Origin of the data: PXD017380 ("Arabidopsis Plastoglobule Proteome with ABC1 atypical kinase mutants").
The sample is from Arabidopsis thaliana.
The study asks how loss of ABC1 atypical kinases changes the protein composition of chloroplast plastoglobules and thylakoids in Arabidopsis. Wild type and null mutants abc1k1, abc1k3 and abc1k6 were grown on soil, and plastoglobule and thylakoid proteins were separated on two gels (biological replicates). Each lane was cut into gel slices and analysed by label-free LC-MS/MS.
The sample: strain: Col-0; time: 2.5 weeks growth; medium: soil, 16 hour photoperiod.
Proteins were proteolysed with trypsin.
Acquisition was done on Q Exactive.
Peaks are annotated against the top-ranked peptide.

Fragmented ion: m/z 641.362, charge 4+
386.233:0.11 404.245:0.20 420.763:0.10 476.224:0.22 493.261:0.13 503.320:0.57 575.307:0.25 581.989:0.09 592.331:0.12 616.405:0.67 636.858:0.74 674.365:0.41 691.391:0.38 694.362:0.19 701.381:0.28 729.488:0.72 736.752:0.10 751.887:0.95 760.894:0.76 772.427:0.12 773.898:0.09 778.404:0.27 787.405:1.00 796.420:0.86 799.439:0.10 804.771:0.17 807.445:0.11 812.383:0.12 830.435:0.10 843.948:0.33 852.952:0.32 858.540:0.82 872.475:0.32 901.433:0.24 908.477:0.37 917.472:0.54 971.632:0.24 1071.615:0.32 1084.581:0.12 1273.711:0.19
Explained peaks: b15-H2O++ 787.405; b14-H2O++ 751.887; b15++ 796.420; y7 858.540; b14++ 760.894; y11++ 636.858; y6 729.488; y5 616.405; y4 503.320; b17++ 917.472; b6-NH3 674.365; b6 691.391; b17-H2O++ 908.477; b16-H2O++ 843.948; b16++ 852.952; y16++ 872.475; y8 971.632; b4-NH3 476.224; y3 404.245; b13-H2O++ 694.362; b12-NH3 1273.711; b4 493.261; b5 592.331; y7-H2O++ 420.763; y16+++ 581.989
Matches:
  QNLHVVKPSTSVDDALELLVEKK (99%)
Calculated mass: 2561.4065 Da
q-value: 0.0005
Precursor neutral mass: 2561.419 Da
Residues whose order the peaks leave open: Q1-H4, P8-V12, E21-K23